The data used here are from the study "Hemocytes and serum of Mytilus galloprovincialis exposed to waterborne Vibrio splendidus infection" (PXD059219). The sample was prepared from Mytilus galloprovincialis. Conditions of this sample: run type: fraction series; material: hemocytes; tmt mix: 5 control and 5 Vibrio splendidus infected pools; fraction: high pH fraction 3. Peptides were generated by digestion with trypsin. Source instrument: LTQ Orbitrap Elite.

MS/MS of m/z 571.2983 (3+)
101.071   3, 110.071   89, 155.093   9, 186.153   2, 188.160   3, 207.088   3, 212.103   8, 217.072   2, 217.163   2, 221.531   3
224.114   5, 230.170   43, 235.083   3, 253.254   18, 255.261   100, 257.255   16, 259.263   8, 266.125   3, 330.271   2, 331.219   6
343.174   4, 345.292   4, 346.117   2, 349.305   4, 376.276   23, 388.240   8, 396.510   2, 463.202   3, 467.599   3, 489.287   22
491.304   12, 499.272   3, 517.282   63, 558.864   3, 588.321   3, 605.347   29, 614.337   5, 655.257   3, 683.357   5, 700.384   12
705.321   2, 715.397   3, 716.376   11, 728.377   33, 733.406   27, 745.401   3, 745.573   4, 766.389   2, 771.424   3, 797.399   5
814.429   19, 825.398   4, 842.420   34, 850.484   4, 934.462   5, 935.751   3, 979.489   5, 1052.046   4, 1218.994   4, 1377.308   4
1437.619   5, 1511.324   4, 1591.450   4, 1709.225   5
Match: [+229.1629]-TGEPNNHQNDK[+229.1629] (99%)
Modified residues: a TMT 6/10/11-plex tag on the N-terminus and a TMT 6/10/11-plex tag on K11
Theoretical neutral mass: 1710.8691 Da
Bond coverage: 10 of 10
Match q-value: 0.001
Species: Mytilus galloprovincialis
Observed mass: 1710.873 Da
Interpreted peaks:
101.071,imm Q
110.071,imm H
212.103,int PN
230.170,cleaved tag
266.125,int HQ
331.219,b1
376.276,y1
388.240,b2
489.287,a3
491.304,y2
499.272,b3-H2O
517.282,b3
588.321,y3-NH3
605.347,y3
614.337,b4
700.384,a5
715.397,y4-H2O
716.376,y4-NH3
728.377,b5
733.406,y4
814.429,a6
825.398,b6-NH3
842.420,b6
979.489,b7